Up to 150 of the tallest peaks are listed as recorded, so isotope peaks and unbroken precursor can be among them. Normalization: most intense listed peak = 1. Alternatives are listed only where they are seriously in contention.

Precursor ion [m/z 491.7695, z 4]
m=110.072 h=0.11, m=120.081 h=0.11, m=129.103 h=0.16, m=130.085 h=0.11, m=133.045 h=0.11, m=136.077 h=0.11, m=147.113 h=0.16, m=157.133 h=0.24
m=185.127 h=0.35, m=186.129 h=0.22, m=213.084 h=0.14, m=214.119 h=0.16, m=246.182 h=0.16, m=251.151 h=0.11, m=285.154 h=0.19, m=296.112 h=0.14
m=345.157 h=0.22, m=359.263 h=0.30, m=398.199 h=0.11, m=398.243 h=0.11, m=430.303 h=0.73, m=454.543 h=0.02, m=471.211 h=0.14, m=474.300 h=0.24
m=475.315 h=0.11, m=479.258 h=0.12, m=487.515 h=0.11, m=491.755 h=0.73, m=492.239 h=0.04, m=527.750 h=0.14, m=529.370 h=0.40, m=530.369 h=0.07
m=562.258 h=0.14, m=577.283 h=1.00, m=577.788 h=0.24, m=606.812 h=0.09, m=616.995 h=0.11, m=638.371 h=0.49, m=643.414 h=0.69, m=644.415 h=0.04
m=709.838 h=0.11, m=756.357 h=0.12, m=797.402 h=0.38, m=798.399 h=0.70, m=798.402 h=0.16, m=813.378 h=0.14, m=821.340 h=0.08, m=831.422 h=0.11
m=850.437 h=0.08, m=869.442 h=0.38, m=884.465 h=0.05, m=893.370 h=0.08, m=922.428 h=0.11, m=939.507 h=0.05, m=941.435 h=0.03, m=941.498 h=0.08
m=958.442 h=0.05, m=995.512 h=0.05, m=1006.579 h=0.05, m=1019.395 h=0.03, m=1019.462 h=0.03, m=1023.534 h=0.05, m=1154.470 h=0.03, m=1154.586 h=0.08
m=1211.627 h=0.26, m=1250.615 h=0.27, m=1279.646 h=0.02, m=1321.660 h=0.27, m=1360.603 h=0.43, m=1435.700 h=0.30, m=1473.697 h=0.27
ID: VLHENYGKPDPANVAIVK
Posterior probability: 0.99
Modifications: none; Molecular formula: C89H142N24O26; Calculated monoisotopic mass: 1963.0527 Da; Error: -1.9 ppm; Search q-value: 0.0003; Taxon: Cicer arietinum; Measured neutral mass: 1963.049 Da; Order not shown by the fragments: V1-E4, N5-Y6, P9-D10
Annotation:
- b10(2+), 577.283
- y4, 430.303
- y6, 643.414
- y5, 529.370
- internal-AI, 185.127
- y3, 359.263
- b13, 1435.700
- b11, 1250.615
- b12, 1321.660
- internal-AI-CO, 157.133
- b10(2+) isotope, 577.788
- internal-ANV, 285.154
- y1-H2O, 129.103
- y1, 147.113
- internal-NV, 214.119
- y2, 246.182
- b7, 813.378
- b6, 756.357
- b4, 479.258
- b7-H2O(2+), 398.199
- imm(H), 110.072
- y1-NH3, 130.085
- imm(Y), 136.077
- internal-LH, 251.151
- internal-NVAI, 398.243
- prec-NH3(4+), 487.515
- b13-NH3(2+), 709.838
- b8, 941.498
- y5 isotope, 530.369
- y6 isotope, 644.415

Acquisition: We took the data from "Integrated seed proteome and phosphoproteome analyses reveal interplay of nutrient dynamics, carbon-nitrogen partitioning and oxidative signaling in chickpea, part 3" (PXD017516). Biological source: Cicer arietinum. Digested with trypsin. These spectra were measured on TripleTOF 6600.